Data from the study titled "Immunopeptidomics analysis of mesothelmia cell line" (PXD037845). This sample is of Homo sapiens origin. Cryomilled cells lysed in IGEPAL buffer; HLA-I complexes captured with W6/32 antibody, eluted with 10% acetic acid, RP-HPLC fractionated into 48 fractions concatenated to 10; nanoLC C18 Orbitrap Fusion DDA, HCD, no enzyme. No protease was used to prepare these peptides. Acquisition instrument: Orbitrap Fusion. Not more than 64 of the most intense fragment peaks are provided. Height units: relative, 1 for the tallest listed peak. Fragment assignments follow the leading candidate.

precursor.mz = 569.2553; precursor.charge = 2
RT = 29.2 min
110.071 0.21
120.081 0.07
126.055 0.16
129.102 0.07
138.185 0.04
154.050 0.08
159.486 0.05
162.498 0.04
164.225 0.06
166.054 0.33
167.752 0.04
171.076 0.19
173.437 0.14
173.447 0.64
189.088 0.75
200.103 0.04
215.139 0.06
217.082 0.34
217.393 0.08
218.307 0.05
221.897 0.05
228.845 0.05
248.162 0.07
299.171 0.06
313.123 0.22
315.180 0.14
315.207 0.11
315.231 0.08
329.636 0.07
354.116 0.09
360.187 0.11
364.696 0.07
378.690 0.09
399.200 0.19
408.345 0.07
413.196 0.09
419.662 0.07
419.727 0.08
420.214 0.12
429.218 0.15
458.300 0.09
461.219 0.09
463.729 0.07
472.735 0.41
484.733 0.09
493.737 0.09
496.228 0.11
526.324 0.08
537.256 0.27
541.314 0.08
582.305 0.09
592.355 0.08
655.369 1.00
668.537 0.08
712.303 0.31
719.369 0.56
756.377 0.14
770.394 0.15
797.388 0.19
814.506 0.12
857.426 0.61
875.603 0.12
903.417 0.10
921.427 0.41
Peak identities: 166.054: y1; 313.123: y2; 582.305: y4; 719.369: y5; 360.187: y5++; 921.427: y7; 461.219: y7++; 217.082: b2; 712.303: b6; 413.196: b7++; 655.369: y5-CH4SO; 770.394: y6-CH4SO; 857.426: y7-CH4SO; 903.417: y7-H2O; 429.218: y7-CH4SO++; 189.088: a2; 537.256: p-CH4SO++; 496.228: internal SDHR; 110.071: immonium H; 120.081: immonium F
Matches:
* SESDHRIFM[Oxidation] [firm]
Formula: C47H72N14O17S; Precursor error: +3.5 ppm; Intensity explained: 55%